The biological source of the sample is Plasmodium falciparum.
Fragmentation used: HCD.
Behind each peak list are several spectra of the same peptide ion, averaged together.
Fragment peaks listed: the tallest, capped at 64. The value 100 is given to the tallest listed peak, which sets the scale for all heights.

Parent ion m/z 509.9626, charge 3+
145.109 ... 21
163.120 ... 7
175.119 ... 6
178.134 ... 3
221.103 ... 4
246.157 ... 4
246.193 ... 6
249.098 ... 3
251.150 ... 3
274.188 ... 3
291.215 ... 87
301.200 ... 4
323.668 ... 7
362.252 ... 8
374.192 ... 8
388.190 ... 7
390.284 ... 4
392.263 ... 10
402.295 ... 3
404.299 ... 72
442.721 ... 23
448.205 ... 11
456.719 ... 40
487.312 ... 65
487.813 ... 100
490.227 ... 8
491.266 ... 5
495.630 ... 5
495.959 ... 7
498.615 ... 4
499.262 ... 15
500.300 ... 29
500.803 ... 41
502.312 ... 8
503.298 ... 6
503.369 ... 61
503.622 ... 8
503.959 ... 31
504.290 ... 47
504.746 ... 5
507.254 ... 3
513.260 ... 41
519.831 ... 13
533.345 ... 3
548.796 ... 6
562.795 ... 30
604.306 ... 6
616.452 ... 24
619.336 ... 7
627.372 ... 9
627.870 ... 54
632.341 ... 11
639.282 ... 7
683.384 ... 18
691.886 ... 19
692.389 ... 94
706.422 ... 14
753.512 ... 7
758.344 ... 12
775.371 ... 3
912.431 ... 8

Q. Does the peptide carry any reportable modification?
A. Yes. The peptide carries the following: an iTRAQ 4-plex tag on the N-terminus and an iTRAQ 4-plex tag on K10.

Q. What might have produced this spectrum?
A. [iTRAQ4plex]-ESEREHLVIK[iTRAQ4plex] [0.99]

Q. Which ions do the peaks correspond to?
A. [(145.109, "intact tag"), (246.157, "a1"), (251.150, "int(HL)"), (274.188, "y1-NH3"), (291.215, "y1"), (323.668, "b4(2+)"), (388.190, "b5(2+)"), (404.299, "y2"), (448.205, "b6-NH3(2+)"), (456.719, "b6(2+)"), (490.227, "b3"), (503.369, "y3"), (503.959, "precursor-H2O(3+)"), (504.290, "precursor-NH3(3+)"), (504.746, "b7-NH3(2+)"), (513.260, "b7(2+)"), (519.831, "y7(2+)"), (562.795, "b8(2+)"), (616.452, "y4"), (619.336, "b9(2+)"), (627.870, "y9(2+)"), (753.512, "y5"), (758.344, "b5-NH3"), (775.371, "b5"), (912.431, "b6")]

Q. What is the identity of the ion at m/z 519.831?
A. The signal at m/z 519.831 corresponds to y7(2+), namely the last 7 residues (REHLVIK), charge 2+.